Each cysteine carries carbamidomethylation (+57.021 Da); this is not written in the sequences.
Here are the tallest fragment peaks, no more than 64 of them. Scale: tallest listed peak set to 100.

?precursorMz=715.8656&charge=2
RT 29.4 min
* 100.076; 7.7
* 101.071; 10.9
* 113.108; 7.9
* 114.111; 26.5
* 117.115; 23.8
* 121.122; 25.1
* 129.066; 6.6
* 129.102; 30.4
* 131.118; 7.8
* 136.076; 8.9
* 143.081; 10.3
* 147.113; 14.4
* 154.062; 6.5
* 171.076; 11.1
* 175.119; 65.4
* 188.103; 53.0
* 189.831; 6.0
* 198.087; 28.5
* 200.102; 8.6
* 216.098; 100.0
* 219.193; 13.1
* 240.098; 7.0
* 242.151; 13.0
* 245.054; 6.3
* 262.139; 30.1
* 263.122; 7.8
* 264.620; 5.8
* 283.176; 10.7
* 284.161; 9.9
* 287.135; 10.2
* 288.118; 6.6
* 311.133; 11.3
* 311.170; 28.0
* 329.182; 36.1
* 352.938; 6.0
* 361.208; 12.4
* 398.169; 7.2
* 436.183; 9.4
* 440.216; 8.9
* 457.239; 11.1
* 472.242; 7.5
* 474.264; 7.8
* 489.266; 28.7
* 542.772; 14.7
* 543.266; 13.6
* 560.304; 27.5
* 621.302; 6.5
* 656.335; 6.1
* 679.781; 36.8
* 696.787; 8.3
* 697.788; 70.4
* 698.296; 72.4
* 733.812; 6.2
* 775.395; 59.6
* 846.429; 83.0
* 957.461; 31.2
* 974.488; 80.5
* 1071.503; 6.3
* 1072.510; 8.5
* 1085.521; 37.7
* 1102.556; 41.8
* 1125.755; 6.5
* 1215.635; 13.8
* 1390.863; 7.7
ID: NTLQQASQAQVDK - 0.99
PTMs: none | Formula: C58H99N19O23 | Theoretical neutral mass: 1429.7161 Da | Share of listed intensity explained: 60% | Bond coverage: 10 of 12 | Protein match: Importin subunit beta-1 (KPNB1, Q14974) | Location: 737-749 | Organism: Homo sapiens | Measured neutral mass: 1429.717 Da
Fragment annotation: 147.113 y1; 262.139 y2; 361.208 y3; 489.266 y4; 560.304 y5; 775.395 y7; 846.429 y8; 974.488 y9; 1102.556 y10; 1215.635 y11; 216.098 b2; 329.182 b3; 457.239 b4; 656.335 b6; 129.102 y1-H2O; 472.242 y4-NH3; 957.461 y9-NH3; 1085.521 y10-NH3; 542.772 y10-H2O++; 543.266 y10-NH3++; 198.087 b2-H2O; 311.170 b3-H2O; 440.216 b4-NH3; 188.103 a2; 200.102 internal QA; 242.151 internal LQ; 287.135 internal QAS; 101.071 immonium Q

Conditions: The material is from Homo sapiens. Note that fragmentation was by HCD.